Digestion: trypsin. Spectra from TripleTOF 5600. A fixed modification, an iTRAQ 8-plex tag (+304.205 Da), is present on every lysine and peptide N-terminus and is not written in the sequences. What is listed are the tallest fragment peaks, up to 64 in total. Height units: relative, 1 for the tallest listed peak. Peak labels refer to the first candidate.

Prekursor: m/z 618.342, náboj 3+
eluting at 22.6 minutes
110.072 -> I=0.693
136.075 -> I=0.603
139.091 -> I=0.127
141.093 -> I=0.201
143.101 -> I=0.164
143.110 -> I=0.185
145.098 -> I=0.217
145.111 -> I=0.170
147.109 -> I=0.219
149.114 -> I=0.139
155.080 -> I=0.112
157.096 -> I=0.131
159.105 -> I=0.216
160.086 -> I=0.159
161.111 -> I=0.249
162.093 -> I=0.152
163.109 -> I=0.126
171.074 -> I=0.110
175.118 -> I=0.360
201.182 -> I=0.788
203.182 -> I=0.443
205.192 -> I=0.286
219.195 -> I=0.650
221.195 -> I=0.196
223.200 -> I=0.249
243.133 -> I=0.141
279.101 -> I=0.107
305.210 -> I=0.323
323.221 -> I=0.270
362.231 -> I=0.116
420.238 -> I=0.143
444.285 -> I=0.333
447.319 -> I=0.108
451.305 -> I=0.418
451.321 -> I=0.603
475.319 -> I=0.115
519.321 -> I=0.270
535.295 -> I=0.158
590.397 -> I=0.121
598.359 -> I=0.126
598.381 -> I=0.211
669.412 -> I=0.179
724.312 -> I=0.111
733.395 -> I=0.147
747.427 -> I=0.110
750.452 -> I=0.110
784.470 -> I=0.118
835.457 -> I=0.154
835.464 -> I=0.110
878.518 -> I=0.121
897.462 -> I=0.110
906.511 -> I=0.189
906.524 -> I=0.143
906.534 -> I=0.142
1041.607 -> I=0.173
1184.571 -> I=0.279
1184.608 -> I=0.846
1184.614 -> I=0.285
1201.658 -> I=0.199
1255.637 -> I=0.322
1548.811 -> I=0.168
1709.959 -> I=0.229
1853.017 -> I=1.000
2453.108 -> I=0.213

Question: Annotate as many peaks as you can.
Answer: 136.075 = Imm-Y | 451.321 = y1 | 535.295 = b7^2 | 598.359 = b3-NH3 | 598.381 = y2 | 669.412 = y3 | 835.464 = b5 | 878.518 = a6 | 906.511 = b6 | 1184.608 = b8 | 1255.637 = b9 | 1853.017 = prec

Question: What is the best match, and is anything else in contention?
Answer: RPGYGAYDAFK, confident, 99%

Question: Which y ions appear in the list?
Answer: y1, y2 and y3.